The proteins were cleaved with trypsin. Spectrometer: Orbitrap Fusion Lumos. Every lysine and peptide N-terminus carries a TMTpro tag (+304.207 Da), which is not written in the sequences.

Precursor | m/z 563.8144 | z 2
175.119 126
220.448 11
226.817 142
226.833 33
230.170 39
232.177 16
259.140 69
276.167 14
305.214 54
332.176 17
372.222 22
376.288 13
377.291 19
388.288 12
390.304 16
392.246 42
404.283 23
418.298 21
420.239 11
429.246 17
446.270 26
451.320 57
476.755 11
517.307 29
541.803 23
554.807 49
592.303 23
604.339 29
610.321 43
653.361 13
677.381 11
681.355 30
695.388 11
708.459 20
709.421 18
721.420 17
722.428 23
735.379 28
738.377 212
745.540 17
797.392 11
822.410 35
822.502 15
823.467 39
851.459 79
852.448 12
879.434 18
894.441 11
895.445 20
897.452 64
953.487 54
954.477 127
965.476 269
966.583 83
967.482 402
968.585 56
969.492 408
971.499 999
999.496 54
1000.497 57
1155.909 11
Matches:
* SMSAGLTR (prob. 99%)
Modifications: only the fixed ones
Chemical formula: C40[13C]7H84N12[15N]2O15S
Precursor mass error: +0.5 ppm
Matched intensity: 22%
Cleavages seen: 7 of 7
Stretches of unproven order: none
Peak labels: {"175.119": "y1", "276.167": "y2", "446.270": "y4", "517.307": "y5", "604.339": "y6", "735.379": "y7", "392.246": "b1", "610.321": "b3", "681.355": "b4", "738.377": "b5", "851.459": "b6", "259.140": "y2-17", "372.222": "y3-17", "429.246": "y4-17", "592.303": "b3-18", "653.361": "a4", "823.467": "a6", "554.807": "precursor-18^2", "305.214": "intact tag"}